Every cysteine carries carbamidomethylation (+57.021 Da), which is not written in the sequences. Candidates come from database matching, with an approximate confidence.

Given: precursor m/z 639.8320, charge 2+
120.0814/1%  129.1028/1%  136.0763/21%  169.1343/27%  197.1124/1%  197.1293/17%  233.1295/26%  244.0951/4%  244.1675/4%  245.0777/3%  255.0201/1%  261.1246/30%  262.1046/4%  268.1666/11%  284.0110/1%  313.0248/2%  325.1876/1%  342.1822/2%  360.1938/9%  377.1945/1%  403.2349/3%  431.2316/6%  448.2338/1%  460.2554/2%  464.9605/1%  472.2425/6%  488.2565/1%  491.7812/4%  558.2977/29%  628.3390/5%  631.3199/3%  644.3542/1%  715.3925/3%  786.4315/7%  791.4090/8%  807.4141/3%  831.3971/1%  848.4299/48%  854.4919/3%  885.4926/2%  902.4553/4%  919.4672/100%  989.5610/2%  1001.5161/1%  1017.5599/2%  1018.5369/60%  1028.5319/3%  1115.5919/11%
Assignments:
262.1046 → y2
472.2425 → y4
628.3390 → y5
791.4090 → y6
848.4299 → y7
919.4672 → y8
1018.5369 → y9
1115.5919 → y10
558.2977 → y10++
261.1246 → b2
360.1938 → b3
431.2316 → b4
488.2565 → b5
807.4141 → b7
1017.5599 → b9
244.0951 → y2-H2O
245.0777 → y2-NH3
831.3971 → y7-NH3
1001.5161 → y9-NH3
342.1822 → b3-H2O
233.1295 → a2
403.2349 → a4
460.2554 → a5
989.5610 → a9
631.3199 → parent-NH3++
169.1343 → internal-PV-CO
197.1293 → internal-PV
268.1666 → internal-PVA
325.1876 → internal-PVAG
377.1945 → internal-GYR
448.2338 → internal-AGYR
644.3542 → internal-PVAGYR
136.0763 → imm Y
Possible sequences:
  YPVAGYRPLQD (prob. 99%)
Mods: none; Calculated mass: 1277.6404 Da; Precursor error: +7.0 ppm; Intensity explained: 92%; Bonds covered: 8 of 10; Protein match: E3 ubiquitin-protein ligase RNF123 (RNF123, Q5XPI4); Organism: Homo sapiens; Residues the ladder does not order: P8-L9, Q10-D11

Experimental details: The specimen is from Homo sapiens. MS2 fragmentation method: HCD.